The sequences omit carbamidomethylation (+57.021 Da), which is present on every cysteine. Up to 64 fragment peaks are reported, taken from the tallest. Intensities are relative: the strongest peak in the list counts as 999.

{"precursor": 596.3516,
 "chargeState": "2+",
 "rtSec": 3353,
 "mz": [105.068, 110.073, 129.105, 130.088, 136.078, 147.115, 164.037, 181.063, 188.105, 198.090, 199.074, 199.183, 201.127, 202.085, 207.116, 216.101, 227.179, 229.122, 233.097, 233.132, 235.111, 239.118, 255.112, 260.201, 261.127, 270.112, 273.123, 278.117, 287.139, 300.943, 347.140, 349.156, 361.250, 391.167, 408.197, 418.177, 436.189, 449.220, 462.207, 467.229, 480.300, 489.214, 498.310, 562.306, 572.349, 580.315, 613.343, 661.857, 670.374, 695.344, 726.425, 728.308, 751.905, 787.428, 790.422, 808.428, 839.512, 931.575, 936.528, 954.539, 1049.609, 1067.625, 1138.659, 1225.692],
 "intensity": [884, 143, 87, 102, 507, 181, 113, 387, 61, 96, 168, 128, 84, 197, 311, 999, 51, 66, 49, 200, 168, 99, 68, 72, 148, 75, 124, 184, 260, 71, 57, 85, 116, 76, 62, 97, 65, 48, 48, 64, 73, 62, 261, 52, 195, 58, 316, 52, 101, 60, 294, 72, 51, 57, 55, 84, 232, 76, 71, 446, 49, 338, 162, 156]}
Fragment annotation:
147.115,y1+
572.349,y5+
931.575,y8+
261.127,b2+
408.197,b3+
129.105,y1-H2O+
130.088,y1-NH3+
233.132,a2+
136.078,Y immonium
Peptide call: PYFLVPQLSK 0.45

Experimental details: Experimental condition: material: bacterial cells; medium: meat simulation medium; time: exponential growth phase. The proteins had been digested by trypsin. Instrument used: Q Exactive HF-X. Fragmentation used: HCD.